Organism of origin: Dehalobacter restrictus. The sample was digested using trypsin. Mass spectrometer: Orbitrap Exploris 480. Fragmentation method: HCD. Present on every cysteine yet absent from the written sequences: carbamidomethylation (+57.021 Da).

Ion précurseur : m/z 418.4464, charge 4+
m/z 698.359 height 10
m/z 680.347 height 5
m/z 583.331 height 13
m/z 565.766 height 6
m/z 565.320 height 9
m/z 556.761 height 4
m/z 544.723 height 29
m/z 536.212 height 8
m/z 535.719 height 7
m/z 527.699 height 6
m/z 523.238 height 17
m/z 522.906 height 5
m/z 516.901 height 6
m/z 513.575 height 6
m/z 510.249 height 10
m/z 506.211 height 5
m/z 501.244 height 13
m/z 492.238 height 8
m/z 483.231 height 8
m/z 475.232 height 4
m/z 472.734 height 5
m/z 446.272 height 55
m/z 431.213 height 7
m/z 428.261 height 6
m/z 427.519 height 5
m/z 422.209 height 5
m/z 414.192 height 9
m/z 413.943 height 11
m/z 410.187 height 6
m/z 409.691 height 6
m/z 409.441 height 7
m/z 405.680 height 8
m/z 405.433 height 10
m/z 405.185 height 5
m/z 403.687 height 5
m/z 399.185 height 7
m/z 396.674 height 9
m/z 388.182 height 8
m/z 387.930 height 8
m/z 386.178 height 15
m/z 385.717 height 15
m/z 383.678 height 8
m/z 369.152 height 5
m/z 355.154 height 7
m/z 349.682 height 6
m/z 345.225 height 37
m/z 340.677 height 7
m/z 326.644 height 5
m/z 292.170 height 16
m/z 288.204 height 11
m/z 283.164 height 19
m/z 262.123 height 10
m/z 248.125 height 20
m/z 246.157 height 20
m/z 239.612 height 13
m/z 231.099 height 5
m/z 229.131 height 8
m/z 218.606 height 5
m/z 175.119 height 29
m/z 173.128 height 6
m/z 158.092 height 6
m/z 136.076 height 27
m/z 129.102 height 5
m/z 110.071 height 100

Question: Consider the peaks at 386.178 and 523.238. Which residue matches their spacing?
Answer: A gap of 137.060 fits histidine (H), residue mass 137.059.

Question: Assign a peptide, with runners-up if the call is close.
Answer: NDRHEGTYDHTVAR
Match confidence: 99%

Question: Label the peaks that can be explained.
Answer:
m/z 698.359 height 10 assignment y6
m/z 680.347 height 5 assignment y6-H2O
m/z 583.331 height 13 assignment y5
m/z 565.766 height 6 assignment y10-H2O^2
m/z 565.320 height 9 assignment y5-H2O
m/z 556.761 height 4 assignment n/a
m/z 544.723 height 29 assignment b9^2
m/z 536.212 height 8 assignment b9-NH3^2
m/z 535.719 height 7 assignment b9-H2O^2
m/z 527.699 height 6 assignment n/a
m/z 523.238 height 17 assignment b4
m/z 522.906 height 5 assignment n/a
m/z 516.901 height 6 assignment n/a
m/z 513.575 height 6 assignment n/a
m/z 510.249 height 10 assignment y9^2
m/z 506.211 height 5 assignment b4-NH3
m/z 501.244 height 13 assignment y9-H2O^2
m/z 492.238 height 8 assignment n/a
m/z 483.231 height 8 assignment n/a
m/z 475.232 height 4 assignment n/a
m/z 472.734 height 5 assignment y8-H2O^2
m/z 446.272 height 55 assignment y4
m/z 431.213 height 7 assignment y7^2
m/z 428.261 height 6 assignment y4-H2O
m/z 427.519 height 5 assignment n/a
m/z 422.209 height 5 assignment y7-H2O^2
m/z 414.192 height 9 assignment precursor-NH3^4
m/z 413.943 height 11 assignment precursor-H2O^4
m/z 410.187 height 6 assignment n/a
m/z 409.691 height 6 assignment n/a
m/z 409.441 height 7 assignment n/a
m/z 405.680 height 8 assignment b7^2
m/z 405.433 height 10 assignment n/a
m/z 405.185 height 5 assignment n/a
m/z 403.687 height 5 assignment n/a
m/z 399.185 height 7 assignment n/a
m/z 396.674 height 9 assignment b7-H2O^2
m/z 388.182 height 8 assignment n/a
m/z 387.930 height 8 assignment n/a
m/z 386.178 height 15 assignment b3
m/z 385.717 height 15 assignment n/a
m/z 383.678 height 8 assignment n/a
m/z 369.152 height 5 assignment b3-NH3
m/z 355.154 height 7 assignment b6^2
m/z 349.682 height 6 assignment y6^2
m/z 345.225 height 37 assignment y3
m/z 340.677 height 7 assignment y6-H2O^2
m/z 326.644 height 5 assignment b5^2
m/z 292.170 height 16 assignment y5^2
m/z 288.204 height 11 assignment n/a
m/z 283.164 height 19 assignment y5-H2O^2
m/z 262.123 height 10 assignment b4^2
m/z 248.125 height 20 assignment n/a
m/z 246.157 height 20 assignment y2
m/z 239.612 height 13 assignment n/a
m/z 231.099 height 5 assignment n/a
m/z 229.131 height 8 assignment y2-NH3
m/z 218.606 height 5 assignment n/a
m/z 175.119 height 29 assignment y1
m/z 173.128 height 6 assignment n/a
m/z 158.092 height 6 assignment y1-NH3
m/z 136.076 height 27 assignment imm(Y)
m/z 129.102 height 5 assignment n/a
m/z 110.071 height 100 assignment imm(H)

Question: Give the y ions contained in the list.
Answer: y1, y2, y3, y4, y5, y6, y7 and y9.